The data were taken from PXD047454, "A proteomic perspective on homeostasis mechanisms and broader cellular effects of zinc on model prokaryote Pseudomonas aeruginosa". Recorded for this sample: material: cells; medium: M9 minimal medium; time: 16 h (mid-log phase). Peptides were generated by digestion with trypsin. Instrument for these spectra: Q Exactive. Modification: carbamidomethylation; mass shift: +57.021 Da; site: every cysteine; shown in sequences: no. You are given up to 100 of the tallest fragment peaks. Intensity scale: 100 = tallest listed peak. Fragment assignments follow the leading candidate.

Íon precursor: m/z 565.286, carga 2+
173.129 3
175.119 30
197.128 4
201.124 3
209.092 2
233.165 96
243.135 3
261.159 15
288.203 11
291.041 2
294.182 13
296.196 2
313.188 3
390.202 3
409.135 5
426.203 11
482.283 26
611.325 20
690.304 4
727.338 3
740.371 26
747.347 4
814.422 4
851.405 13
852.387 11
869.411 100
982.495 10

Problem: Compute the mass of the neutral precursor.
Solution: It comes to 1128.557 Da, via (m/z − 1.00728) × 2.

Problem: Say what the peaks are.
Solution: 175.119: y1 +R, 288.203: y2 +I, 482.283: y4 +GH, 611.325: y5 +E, 740.371: y6 +E, 869.411: y7 +E, 982.495: y8 +I, 261.159: b2 +FI, 390.202: b3 +E, 851.405: y7-H2O, 852.387: y7-NH3, 426.203: y7-H2O++, 233.165: a2, 243.135: IE internal

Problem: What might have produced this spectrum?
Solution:
1. FIEEEGHIR (confidence 99%)

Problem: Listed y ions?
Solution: y1, y2, y4, y5, y6, y7 and y8.